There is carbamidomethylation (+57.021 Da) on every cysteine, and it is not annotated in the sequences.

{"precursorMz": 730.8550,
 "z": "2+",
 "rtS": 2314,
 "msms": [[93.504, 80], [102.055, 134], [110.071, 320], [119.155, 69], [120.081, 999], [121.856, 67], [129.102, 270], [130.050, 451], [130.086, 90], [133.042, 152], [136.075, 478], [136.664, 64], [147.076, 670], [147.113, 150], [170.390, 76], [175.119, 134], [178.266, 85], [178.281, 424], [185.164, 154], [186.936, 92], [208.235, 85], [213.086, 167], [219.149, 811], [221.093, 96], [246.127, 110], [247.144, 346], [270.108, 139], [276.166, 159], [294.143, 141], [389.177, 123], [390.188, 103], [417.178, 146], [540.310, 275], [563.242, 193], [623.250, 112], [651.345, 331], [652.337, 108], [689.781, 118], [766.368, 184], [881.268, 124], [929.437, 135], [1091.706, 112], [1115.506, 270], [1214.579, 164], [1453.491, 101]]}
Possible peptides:
* FVVGEYDFVETR	secure, 99%
Mods: none; Formula: C68H97N15O21; Mass error: -2.0 ppm; Cleavages seen: 7 of 11; Neutral mass: 1459.695 Da; Termini: one end was not made by the enzyme
Fragment ions:
- 102.06: imm. E
- 120.08: imm. F
- 136.08: imm. Y
- 175.12: y1
- 219.15: a2
- 247.14: b2
- 276.17: y2
- 651.35: y5
- 766.37: y6
- 929.44: y7
- 1115.51: y9
- 1214.58: y10

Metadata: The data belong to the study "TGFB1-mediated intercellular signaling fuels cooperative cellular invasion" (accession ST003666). Sampled organism(s): Homo sapiens. Sample conditions: material: conditioned medium; strain: follower subpopulation. Proteins were digested with trypsin. Spectra from Thermo Orbitrap Fusion Lumos Tribrid, fragmentation method HCD.